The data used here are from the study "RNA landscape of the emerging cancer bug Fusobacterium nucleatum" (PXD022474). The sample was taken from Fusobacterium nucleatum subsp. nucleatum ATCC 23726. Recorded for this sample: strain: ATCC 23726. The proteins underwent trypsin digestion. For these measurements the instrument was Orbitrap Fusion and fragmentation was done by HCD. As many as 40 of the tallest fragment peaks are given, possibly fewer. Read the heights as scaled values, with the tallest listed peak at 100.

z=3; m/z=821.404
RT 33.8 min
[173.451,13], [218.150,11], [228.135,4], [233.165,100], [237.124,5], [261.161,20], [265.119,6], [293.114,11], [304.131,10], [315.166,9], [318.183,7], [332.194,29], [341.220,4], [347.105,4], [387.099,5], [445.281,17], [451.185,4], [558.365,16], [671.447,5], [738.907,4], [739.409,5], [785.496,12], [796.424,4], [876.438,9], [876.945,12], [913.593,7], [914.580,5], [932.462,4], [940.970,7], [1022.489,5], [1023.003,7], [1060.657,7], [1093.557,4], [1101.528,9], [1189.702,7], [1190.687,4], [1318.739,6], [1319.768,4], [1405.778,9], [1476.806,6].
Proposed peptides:
1. FIGTYEC[+57.0215]DASEEFKNILINAK: near certain, 99%
Modifications: carbamidomethylation on C7 | Chemical formula: C110H168N26O36S | Theoretical neutral mass: 2461.1835 Da | Cleavages seen: 18 of 20 | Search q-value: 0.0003 | Source protein: Oxidoreductase, 2-nitropropane dioxygenase family protein (HMPREF0397_0307, D5RAS2) | Organism: Fusobacterium nucleatum | Measured neutral mass: 2461.190 Da | Order not fixed by the main ion series: F1-I2, A20-K21
What each peak is:
  218.150 y2
  332.194 y3
  445.281 y4
  558.365 y5
  671.447 y6
  785.496 y7
  913.593 y8
  1060.657 y9
  1189.702 y10
  1318.739 y11
  1405.778 y12
  1476.806 y13
  738.907 y13^2+
  796.424 y14^2+
  876.438 y15^2+
  940.970 y16^2+
  1022.489 y17^2+
  1101.528 y19^2+
  261.161 b2
  318.183 b3
  315.166 y3-NH3
  233.165 a2
  228.135 internal-NI
  237.124 internal-TY-CO
  265.119 internal-TY
  293.114 internal-YE
  341.220 internal-NIL
  347.105 internal-C[+57.0215]DA
  451.185 internal-GTYE
  739.409 y13^2+ M+1
  876.945 y15^2+ M+1